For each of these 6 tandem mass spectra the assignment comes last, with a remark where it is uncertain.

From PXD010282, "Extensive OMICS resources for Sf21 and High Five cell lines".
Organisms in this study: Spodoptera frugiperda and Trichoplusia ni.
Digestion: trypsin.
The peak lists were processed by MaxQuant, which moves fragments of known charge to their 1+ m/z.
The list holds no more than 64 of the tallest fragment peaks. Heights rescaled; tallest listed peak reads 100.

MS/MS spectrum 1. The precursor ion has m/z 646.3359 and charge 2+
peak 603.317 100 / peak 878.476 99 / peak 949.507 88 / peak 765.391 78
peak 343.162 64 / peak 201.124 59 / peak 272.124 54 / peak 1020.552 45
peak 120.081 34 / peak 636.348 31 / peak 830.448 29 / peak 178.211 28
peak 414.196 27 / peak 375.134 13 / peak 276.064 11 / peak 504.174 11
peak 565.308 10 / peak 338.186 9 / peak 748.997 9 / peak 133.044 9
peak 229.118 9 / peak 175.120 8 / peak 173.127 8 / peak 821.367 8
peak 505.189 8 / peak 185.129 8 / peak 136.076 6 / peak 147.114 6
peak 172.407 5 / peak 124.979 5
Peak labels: 136.08 [immonium Y] | 175.12 [y1+] | 185.13 [IA internal] | 272.12 [b2+] | 338.19 [y2+] | 343.16 [b3+] | 414.20 [b4+] | 565.31 [y4+] | 636.35 [y5+] | 765.39 [y6+] | 878.48 [y7+] | 949.51 [y8+] | 1020.55 [y9+]
Rank 1: (carb)-DIAAIEAQVYR (0.80)

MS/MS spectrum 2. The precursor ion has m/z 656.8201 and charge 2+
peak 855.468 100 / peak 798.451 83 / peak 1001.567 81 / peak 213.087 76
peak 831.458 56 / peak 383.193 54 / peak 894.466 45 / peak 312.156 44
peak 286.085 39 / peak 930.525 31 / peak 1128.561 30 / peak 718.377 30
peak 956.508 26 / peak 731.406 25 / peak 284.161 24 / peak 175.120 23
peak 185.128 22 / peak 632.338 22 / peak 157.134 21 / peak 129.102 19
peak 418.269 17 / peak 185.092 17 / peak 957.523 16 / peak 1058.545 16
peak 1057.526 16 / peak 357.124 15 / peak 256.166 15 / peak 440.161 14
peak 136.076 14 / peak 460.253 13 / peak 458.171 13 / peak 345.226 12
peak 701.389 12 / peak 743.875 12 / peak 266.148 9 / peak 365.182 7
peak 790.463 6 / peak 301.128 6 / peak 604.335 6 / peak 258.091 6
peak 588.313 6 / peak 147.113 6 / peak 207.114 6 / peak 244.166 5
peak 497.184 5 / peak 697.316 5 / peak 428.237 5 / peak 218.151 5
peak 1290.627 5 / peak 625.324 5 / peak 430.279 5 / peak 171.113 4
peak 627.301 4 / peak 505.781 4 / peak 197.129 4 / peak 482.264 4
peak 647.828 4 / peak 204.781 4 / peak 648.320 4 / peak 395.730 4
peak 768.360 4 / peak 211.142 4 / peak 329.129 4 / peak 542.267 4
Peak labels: 175.12 [y1+] | 258.09 [a3+] | 286.09 [b3+] | 329.13 [a4+] | 345.23 [y3+] | 357.12 [b4+] | 428.24 [y8++] | 440.16 [b5-H2O+] | 458.17 [b5+] | 460.25 [y4+] | 497.18 [b6-H2O+] | 588.31 [y5+] | 701.39 [y6+] | 798.45 [y7+] | 855.47 [y8+] | 956.51 [y9+]
Rank 1: C(pyrocam)AAATGPLQDAVR (0.70)

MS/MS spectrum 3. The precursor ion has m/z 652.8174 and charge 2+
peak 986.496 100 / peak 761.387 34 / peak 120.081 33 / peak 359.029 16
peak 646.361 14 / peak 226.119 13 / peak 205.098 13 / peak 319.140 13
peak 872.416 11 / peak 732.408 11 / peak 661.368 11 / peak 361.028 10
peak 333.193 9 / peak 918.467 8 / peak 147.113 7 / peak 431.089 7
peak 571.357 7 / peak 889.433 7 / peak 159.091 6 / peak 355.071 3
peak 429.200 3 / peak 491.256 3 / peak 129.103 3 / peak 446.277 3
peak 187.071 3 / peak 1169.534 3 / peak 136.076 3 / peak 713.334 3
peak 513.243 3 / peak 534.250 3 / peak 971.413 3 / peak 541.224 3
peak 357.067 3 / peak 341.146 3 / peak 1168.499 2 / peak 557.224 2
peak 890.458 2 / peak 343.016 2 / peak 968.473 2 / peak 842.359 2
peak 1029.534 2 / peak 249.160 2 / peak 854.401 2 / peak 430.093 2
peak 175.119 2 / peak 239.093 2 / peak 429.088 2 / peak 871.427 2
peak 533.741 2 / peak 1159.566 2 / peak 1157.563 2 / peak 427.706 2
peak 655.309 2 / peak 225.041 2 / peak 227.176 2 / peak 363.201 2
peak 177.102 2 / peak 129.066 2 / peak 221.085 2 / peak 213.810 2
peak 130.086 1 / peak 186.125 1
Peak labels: 120.08 [immonium F] | 129.10 [y1-H2O+] | 130.09 [y1-NH3+] | 147.11 [y1+] | 159.09 [immonium W] | 177.10 [a2+] | 187.07 [N(deam)A internal] | 205.10 [b2+] | 226.12 [PQ internal] | 319.14 [b3+] | 333.19 [y2+] | 341.15 [PQN(deam) internal] | 429.20 [N(deam)AEL internal] | 446.28 [y3+] | 541.22 [PQN(deam)AE internal] | 646.36 [y5+] | 761.39 [y6+] | 871.43 [y7-H2O+] | 872.42 [y7-NH3+] | 986.50 [y8+] | 1157.56 [y10+]
Rank 1: FGNPQN(deam)AELWK (0.99)

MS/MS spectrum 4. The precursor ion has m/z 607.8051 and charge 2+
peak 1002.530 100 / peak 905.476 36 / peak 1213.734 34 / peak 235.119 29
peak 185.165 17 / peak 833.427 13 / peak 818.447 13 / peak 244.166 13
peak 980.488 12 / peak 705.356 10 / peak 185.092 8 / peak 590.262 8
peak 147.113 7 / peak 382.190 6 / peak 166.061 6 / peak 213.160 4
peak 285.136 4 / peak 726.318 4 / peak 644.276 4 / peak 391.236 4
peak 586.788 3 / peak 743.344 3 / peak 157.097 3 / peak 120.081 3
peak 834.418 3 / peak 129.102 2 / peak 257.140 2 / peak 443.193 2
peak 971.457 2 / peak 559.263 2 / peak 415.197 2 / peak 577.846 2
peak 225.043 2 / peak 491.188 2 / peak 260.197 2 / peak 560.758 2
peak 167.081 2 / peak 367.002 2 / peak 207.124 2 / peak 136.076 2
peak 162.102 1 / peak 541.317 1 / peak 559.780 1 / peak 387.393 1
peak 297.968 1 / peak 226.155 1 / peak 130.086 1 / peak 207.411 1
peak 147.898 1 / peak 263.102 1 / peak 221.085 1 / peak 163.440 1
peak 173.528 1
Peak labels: 120.08 [immonium F] | 129.10 [y1-H2O+] | 130.09 [y1-NH3+] | 147.11 [y1+] | 207.12 [a2+] | 226.16 [y2-H2O+] | 235.12 [b2+] | 244.17 [y2+] | 382.19 [b3+] | 391.24 [y3+] | 590.26 [PDMVF internal] | 833.43 [y7+] | 971.46 [b8+] | 980.49 [y8+]
Rank 1: PHFPDMVFPK (0.99)

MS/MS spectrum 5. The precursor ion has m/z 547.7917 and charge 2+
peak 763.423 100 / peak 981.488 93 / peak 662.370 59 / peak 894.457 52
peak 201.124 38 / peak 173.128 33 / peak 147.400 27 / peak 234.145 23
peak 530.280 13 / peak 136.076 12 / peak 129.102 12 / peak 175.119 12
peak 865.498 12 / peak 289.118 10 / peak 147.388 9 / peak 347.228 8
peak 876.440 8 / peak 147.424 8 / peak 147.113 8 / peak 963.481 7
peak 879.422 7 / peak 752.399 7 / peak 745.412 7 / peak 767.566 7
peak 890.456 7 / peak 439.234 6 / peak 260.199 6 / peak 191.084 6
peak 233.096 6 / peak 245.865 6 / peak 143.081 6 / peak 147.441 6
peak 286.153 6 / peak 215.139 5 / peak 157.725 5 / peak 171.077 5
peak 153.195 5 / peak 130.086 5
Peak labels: 129.10 [y1-H2O+] | 130.09 [y1-NH3+] | 147.11 [y1+] | 173.13 [a2+] | 201.12 [b2+] | 233.10 [MT internal] | 234.15 [y2+] | 347.23 [y3+] | 662.37 [y6+] | 745.41 [y7-H2O+] | 763.42 [y7+] | 876.44 [y8-H2O+] | 894.46 [y8+] | 963.48 [y9-H2O+] | 981.49 [y9+]
Rank 1: LSMTN(deam)TVLSK (0.95)

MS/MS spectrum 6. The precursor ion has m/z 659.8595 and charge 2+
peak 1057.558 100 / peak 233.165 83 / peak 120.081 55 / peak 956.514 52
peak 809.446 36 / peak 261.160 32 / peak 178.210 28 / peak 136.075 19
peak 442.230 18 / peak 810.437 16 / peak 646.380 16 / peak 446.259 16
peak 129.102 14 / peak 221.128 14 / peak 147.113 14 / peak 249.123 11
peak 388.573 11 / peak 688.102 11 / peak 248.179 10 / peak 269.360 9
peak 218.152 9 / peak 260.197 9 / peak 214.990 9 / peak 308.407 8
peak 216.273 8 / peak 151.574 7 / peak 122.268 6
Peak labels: 120.08 [immonium F] | 129.10 [y1-H2O+] | 136.08 [immonium Y] | 147.11 [y1+] | 221.13 [FT-CO internal] | 233.17 [a2+] | 249.12 [FT internal] | 260.20 [y2+] | 261.16 [b2+] | 446.26 [y4+] | 646.38 [y6+] | 809.45 [y7+] | 956.51 [y8+] | 1057.56 [y9+]
Rank 1: LFTFYSLGEIK with an M+1 precursor (0.99)